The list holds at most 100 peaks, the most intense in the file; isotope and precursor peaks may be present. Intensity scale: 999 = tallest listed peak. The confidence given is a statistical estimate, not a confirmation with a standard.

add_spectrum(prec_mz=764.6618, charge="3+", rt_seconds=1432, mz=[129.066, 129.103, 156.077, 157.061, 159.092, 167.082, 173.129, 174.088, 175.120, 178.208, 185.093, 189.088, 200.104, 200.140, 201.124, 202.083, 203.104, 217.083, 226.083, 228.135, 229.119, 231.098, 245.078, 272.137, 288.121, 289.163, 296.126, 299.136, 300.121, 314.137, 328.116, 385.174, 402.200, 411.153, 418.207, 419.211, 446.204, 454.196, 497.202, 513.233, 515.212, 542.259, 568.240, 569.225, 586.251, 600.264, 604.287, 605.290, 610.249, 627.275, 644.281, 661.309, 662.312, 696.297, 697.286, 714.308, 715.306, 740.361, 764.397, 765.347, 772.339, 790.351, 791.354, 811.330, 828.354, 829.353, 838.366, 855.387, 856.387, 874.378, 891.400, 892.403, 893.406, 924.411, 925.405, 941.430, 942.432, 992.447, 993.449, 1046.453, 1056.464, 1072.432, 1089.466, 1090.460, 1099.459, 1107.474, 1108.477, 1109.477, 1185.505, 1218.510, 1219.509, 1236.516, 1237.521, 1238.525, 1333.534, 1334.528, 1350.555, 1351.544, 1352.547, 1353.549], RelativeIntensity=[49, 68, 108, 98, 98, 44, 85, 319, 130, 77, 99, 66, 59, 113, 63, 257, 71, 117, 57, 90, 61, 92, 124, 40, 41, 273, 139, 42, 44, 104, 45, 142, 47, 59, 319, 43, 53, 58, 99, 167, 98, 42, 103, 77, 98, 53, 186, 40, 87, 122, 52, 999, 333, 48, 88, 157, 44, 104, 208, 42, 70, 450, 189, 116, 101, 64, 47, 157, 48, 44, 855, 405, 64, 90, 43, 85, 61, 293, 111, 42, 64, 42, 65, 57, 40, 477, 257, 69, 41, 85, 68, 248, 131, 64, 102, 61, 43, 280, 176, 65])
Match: NSPSEAQNLDEN[Deamidated]TTEGWENR, probability 99%
Elemental formula: C92H138N28O41; Calculated monoisotopic mass: 2290.9574 Da; Precursor error: +2.7 ppm; Backbone bonds with an ion: 18 of 19; Protein match: Histone-lysine N-methyltransferase SETD5 (SETD5, Q9C0A6); Observed mass: 2290.964 Da; Order not fixed by the main ion series: S4-E5
Fragment ions: [(175.120, "y(1)"), (289.163, "y(2)"), (418.207, "y(3)"), (604.287, "y(4)"), (661.309, "y(5)"), (790.351, "y(6)"), (891.400, "y(7)"), (446.204, "y(7)^2"), (992.447, "y(8)"), (1107.474, "y(9)"), (1236.516, "y(10)"), (1351.544, "y(11)"), (1089.466, "y(19)^2"), (202.083, "b(2)"), (299.136, "b(3)"), (515.212, "b(5)"), (586.251, "b(6)"), (714.308, "b(7)"), (828.354, "b(8)"), (941.430, "b(9)"), (1056.464, "b(10)"), (1185.505, "b(11)"), (272.137, "y(2)-17"), (644.281, "y(5)-17"), (772.339, "y(6)-18"), (874.378, "y(7)-17"), (1218.510, "y(10)-18"), (610.249, "y(10)-17^2"), (1333.534, "y(11)-18"), (497.202, "b(5)-18"), (568.240, "b(6)-18"), (569.225, "b(6)-17"), (696.297, "b(7)-18"), (697.286, "b(7)-17"), (811.330, "b(8)-17"), (924.411, "b(9)-17"), (174.088, "a(2)"), (167.082, "internal-SP-18"), (185.093, "internal-SP"), (189.088, "internal-SE-28"), (200.104, "internal-AQ"), (200.140, "internal-NL-28"), (201.124, "internal-LD-28"), (203.104, "internal-TT"), (217.083, "internal-SE"), (228.135, "internal-NL"), (229.119, "internal-LD"), (231.098, "internal-TE"), (245.078, "internal-DE"), (288.121, "internal-SEA"), (296.126, "internal-PSE-18"), (314.137, "internal-PSE"), (385.174, "internal-PSEA"), (513.233, "internal-PSEAQ"), (627.275, "internal-PSEAQN"), (159.092, "imm(W)"), (419.211, "y(3) M+1"), (605.290, "y(4) M+1"), (662.312, "y(5) M+1"), (715.306, "b(7) M+1"), (791.354, "y(6) M+1"), (829.353, "b(8) M+1"), (892.403, "y(7) M+1"), (893.406, "y(7) M+2"), (942.432, "b(9) M+1"), (993.449, "y(8) M+1"), (1108.477, "y(9) M+1"), (1109.477, "y(9) M+2"), (1219.509, "y(10)-18 M+1"), (1237.521, "y(10) M+1"), (1238.525, "y(10) M+2"), (1334.528, "y(11)-18 M+1"), (1352.547, "y(11) M+1"), (1353.549, "y(11) M+2")]

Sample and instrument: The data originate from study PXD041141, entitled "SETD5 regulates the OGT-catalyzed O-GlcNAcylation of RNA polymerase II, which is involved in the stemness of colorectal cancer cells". Origin (species): Homo sapiens. Sample conditions: material: cells; genotype: overexpression of Flag-tagged SETD5 and OGT; treatment: Thiamet-G (OGA inhibitor); extract: anti-FLAG immunoprecipitation, SETD5 gel band in-gel tryptic digest. For digestion, trypsin was used. Instrument used: Orbitrap Fusion Lumos. Fragmentation used: HCD.